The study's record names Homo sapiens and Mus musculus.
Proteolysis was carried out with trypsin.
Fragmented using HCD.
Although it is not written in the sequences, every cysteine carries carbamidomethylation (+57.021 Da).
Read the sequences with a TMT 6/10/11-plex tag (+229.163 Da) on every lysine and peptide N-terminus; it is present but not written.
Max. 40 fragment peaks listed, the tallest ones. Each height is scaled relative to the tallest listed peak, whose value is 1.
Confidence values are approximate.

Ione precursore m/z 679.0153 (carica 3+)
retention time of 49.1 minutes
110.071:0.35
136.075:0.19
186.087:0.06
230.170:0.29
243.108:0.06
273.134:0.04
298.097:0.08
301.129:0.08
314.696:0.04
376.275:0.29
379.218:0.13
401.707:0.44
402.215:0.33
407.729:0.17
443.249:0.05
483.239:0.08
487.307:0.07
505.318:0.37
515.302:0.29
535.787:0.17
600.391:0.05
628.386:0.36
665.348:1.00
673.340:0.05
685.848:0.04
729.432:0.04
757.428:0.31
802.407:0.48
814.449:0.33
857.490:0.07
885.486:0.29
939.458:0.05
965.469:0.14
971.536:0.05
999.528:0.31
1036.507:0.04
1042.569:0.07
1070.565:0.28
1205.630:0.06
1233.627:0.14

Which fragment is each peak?
mz,ion
110.07,imm H
136.08,imm Y
186.09,internal-AN
230.17,intact tag
243.11,internal-GAN
273.13,internal-YH-CO
298.10,internal-HC
301.13,internal-YH
376.28,y1
401.71,y4 2+
402.22,b2
483.24,y5 2+
487.31,a3
505.32,y2
515.30,b3
600.39,a4
628.39,b4
665.35,y3
673.34,parent-NH3 3+
685.85,b11 2+
729.43,a5
757.43,b5
802.41,y4
814.45,b6
857.49,a7
885.49,b7
965.47,y5
971.54,a8
999.53,b8
1036.51,y6
1042.57,a9
1070.57,b9
1205.63,a10
1233.63,b10

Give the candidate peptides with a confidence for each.
GDLLEGANAYHCEK
Confidence in the match: confident, 99%

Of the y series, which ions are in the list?
y1, y2, y3, y4, y5 and y6.

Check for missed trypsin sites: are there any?
None.

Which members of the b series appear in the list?
b2, b3, b4, b5, b6, b7, b8, b9, b10 and b11.